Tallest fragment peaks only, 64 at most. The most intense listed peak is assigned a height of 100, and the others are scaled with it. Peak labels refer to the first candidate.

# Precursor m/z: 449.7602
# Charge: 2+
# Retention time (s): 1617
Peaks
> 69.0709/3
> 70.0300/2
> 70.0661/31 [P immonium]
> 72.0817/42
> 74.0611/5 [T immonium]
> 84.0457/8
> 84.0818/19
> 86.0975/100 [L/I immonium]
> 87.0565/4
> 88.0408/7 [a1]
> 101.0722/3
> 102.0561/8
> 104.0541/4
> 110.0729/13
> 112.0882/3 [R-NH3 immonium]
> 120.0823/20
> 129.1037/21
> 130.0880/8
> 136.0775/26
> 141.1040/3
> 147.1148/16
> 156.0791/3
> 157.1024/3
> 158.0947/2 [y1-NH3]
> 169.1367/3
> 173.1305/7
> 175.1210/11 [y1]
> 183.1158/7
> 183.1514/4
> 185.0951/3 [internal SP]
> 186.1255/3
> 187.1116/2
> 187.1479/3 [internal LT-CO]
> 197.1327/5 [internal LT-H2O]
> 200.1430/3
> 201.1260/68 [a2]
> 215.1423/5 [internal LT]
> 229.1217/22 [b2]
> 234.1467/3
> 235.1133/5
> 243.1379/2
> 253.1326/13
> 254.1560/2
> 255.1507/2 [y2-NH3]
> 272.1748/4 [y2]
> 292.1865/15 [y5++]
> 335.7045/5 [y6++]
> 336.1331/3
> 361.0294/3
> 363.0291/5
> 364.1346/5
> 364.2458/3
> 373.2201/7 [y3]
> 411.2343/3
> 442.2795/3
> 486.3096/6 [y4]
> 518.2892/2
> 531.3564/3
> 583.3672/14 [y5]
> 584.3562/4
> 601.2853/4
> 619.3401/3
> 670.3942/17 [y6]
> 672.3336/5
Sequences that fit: {"DISPLTPR": "99%"}
Monoisotopic mass: 897.4920 Da | Bonds covered: 6 of 7 | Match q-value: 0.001 | Protein: Microtubule-associated protein 1B (MAP1B, P46821) | Residues: 1783-1790 | Organism: Homo sapiens | Cleavage: one end was not made by the enzyme | Order not shown by the fragments: D1-I2

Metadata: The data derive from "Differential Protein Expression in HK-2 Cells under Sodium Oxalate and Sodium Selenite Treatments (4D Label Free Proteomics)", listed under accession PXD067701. Taxon: Homo sapiens. Sample conditions: strain: HK-2; material: cells; treatment: sodium oxalate. Proteolytic enzyme: trypsin. MS2 spectra: HCD, acquired on Q Exactive.